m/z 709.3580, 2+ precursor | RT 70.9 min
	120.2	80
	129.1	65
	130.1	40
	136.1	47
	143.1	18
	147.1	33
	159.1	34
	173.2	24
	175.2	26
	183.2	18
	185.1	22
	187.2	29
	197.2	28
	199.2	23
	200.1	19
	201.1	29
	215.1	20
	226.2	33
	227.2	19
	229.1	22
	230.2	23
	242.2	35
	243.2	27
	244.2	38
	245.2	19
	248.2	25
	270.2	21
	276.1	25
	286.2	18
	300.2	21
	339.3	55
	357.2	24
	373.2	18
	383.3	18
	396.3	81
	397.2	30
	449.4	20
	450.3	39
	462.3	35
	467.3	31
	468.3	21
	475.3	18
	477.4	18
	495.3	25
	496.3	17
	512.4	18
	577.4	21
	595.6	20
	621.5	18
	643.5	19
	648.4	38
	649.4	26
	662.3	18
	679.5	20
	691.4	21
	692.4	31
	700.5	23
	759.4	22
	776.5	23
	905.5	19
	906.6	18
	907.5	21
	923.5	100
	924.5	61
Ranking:
1. [Gln->pyro-Glu]-QINGVFQWDVTK	99%
Modifications: cyclisation to pyroglutamate on the N-terminus | Calculated monoisotopic mass: 1416.7038 Da | Precursor error: -1.6 ppm | Intensity explained: 45% | Bond coverage: 8 of 11 | Protein match: Peroxisomal multifunctional enzyme type 2 (A0A913Y5X7) | Residues whose order the peaks leave open: Q1-N3, D9-V10
What each peak is:
- Imm-F, 120.2
- y(1)-H2O, 129.1
- y(1), 147.1
- Imm-W, 159.1
- a(2), 197.2
- y(2)-H2O, 230.2
- y(2), 248.2
- b(3), 339.3
- b(4), 396.3
- b(4) 13C, 397.2
- y(4), 462.3
- a(5), 467.3
- b(5), 495.3
- y(5), 648.4
- prec-H2O++, 700.5
- y(6)-NH3, 759.4
- y(6), 776.5
- y(7)-H2O, 905.5
- y(7), 923.5
- y(7) 13C, 924.5

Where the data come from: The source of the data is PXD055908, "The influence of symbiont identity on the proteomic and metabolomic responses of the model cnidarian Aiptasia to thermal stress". Organism of origin: Exaiptasia diaphana. Digestion was done with trypsin. Mass spectrometer Orbitrap Fusion Lumos, fragmentation HCD. Fragment m/z values are accurate only to about 0.5.